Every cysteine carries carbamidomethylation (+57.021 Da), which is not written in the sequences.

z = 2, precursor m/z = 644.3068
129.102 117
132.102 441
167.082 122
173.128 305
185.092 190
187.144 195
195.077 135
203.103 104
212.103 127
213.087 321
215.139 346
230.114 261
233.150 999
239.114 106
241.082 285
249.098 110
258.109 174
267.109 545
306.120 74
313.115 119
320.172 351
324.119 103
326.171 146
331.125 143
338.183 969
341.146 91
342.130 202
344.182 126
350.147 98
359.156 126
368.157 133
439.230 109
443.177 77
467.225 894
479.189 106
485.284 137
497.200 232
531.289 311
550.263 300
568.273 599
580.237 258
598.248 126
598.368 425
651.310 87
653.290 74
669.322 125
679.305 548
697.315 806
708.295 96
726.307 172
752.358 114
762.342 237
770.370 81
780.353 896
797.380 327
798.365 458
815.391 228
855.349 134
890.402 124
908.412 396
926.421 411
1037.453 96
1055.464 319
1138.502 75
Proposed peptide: SIHETETQETL
Conf.: 0.99
Calculated mass: 1286.5990 Da; Precursor mass error: +0.0 ppm; Share of listed intensity explained: 69%; Cleavages seen: 8 of 10; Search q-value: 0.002; Measured neutral mass: 1286.599 Da; Order taken from the database: S1-H3
Fragment assignments: 132.102 y_1+ | 173.128 a_2+ | 212.103 internal TQ-H2O | 215.139 y_2-H2O+ | 230.114 internal TQ | 233.150 y_2+ | 239.114 internal HE-CO | 249.098 internal HE-H2O | 258.109 internal QE | 267.109 internal HE | 320.172 b_3-H2O+ | 338.183 b_3+ | 341.146 internal ETQ-H2O | 344.182 y_3-H2O+ | 350.147 internal HET-H2O | 359.156 internal ETQ | 368.157 internal HET | 439.230 a_4+ | 467.225 b_4+ | 497.200 internal HETE | 550.263 b_5-H2O+ | 568.273 b_5+ | 669.322 a_6+ | 679.305 b_6-H2O+ | 697.315 b_6+ | 770.370 a_7+ | 780.353 b_7-H2O+ | 798.365 b_7+ | 908.412 b_8-H2O+ | 926.421 b_8+ | 1037.453 b_9-H2O+ | 1055.464 b_9+ | 1138.502 b_10-H2O+

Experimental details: The sample under study is from Caenorhabditis elegans. Experimental condition: strain: syp-4::ha(ie29); gfp::cosa-1(meIs8); genotype: HA-tagged SYP-4, GFP-tagged COSA-1; material: meiotic nuclei from germline; time: young adult (48 hours after L1); medium: peptone-enriched nematode growth medium with E. coli OP50; treatment: bait: anti-HA antibody (SYP-4::HA); extract: anti-HA immunoprecipitation, in-gel digestion. Peptides were produced with chymotrypsin as the protease.